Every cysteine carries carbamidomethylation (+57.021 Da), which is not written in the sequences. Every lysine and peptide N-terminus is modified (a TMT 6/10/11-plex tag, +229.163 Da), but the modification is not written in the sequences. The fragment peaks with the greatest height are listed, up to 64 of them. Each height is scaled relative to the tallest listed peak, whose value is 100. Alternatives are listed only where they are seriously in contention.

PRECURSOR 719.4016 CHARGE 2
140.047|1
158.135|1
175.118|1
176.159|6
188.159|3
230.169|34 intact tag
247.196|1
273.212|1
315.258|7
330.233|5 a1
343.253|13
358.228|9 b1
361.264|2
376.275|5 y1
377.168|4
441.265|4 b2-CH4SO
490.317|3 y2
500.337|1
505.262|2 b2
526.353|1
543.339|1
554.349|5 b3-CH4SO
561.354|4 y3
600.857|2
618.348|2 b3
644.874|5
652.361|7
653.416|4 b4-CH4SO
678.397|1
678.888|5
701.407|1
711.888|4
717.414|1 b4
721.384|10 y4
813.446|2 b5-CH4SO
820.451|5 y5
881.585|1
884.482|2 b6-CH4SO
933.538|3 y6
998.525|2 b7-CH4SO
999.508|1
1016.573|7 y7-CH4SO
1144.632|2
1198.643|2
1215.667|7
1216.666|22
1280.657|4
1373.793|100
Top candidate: QM(ox)LVCANK
ID confidence: very high, 99%
Modifications: oxidation on M2
Molecular formula: C55[13C]8H110N14[15N]2O17S2
Precursor mass error: +0.1 ppm
Explained intensity: 34%
Bonds covered: 7 of 7
Precursor neutral mass: 1436.789 Da
Order not fixed by the main ion series: none

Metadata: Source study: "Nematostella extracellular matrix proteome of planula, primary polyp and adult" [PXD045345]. Taxon: Nematostella vectensis. Sample conditions: material: decellularized mesoglea (extracellular matrix). The peptides come from proteins digested with trypsin. Recorded on Q Exactive.